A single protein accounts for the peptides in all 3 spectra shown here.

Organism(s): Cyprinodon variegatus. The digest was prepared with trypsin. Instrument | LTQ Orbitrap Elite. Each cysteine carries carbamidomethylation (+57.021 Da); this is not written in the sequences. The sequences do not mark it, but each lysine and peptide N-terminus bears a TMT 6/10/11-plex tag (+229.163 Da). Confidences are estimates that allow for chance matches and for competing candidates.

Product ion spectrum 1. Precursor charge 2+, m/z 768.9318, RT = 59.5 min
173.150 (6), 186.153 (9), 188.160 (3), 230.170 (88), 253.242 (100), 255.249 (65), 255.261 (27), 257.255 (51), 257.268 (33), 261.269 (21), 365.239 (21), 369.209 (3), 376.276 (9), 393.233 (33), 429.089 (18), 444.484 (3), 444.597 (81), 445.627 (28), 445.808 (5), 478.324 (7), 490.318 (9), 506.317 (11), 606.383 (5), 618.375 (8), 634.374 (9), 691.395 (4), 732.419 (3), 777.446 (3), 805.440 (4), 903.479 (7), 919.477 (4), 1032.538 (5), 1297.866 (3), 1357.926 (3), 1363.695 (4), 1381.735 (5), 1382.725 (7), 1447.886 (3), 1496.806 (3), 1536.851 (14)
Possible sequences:
1. YIQGNNQNK (confidence 99%)
Peak identities: 230.17 [intact tag]; 365.24 [a1]; 376.28 [y1]; 393.23 [b1]; 478.32 [a2]; 490.32 [y2]; 506.32 [b2]; 606.38 [a3]; 618.38 [y3]; 634.37 [b3]; 691.40 [b4]; 732.42 [y4]; 777.45 [a5]; 805.44 [b5]; 903.48 [y6]; 919.48 [b6]; 1536.85 [p]

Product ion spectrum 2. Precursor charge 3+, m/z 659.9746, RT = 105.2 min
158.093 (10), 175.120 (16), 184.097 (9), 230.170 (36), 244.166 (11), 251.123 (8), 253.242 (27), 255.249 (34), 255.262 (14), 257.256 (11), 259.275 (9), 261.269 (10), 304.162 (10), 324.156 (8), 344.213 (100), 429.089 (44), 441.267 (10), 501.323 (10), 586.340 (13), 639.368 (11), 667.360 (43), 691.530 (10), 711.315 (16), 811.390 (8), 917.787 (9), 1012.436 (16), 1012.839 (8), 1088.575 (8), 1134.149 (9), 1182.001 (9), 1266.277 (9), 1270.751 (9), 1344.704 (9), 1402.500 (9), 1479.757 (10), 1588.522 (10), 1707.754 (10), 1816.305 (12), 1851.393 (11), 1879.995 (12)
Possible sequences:
1. NPPEPSDSDVFMEER (confidence 99%)
Peak identities: 158.09 [y1-NH3]; 175.12 [y1]; 230.17 [intact tag]; 304.16 [y2]; 324.16 [int(PPE)]; 344.21 [b1]; 441.27 [b2]; 639.37 [a4]; 667.36 [b4]; 711.32 [y5]; 1012.44 [y8]

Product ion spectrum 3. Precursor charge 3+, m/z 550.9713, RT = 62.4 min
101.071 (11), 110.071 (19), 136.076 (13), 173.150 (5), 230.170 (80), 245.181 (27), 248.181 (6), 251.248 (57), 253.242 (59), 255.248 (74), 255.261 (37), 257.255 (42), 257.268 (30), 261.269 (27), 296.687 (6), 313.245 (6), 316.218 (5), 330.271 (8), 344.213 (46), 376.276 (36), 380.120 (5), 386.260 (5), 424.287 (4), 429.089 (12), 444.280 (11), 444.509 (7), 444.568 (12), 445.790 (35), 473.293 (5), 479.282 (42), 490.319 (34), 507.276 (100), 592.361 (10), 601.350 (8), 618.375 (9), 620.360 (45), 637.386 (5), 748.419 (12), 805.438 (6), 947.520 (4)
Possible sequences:
1. NYIQGNNQNK (confidence 99%)
Peak identities: 101.07 [immonium Q]; 136.08 [immonium Y]; 230.17 [intact tag]; 316.22 [a1]; 344.21 [b1]; 376.28 [y1]; 473.29 [y2-NH3]; 479.28 [a2]; 490.32 [y2]; 507.28 [b2]; 592.36 [a3]; 601.35 [y3-NH3]; 618.38 [y3]; 620.36 [b3]; 748.42 [b4]; 805.44 [b5]

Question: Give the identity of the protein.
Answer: Heme binding protein 2 (A0A3Q2G4X8).

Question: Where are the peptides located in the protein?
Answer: NYIQGNNQNK (62-71), YIQGNNQNK (63-71), NPPEPSDSDVFMEER (109-123).

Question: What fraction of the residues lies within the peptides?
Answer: Sequence coverage: 25/191 residues, 13%.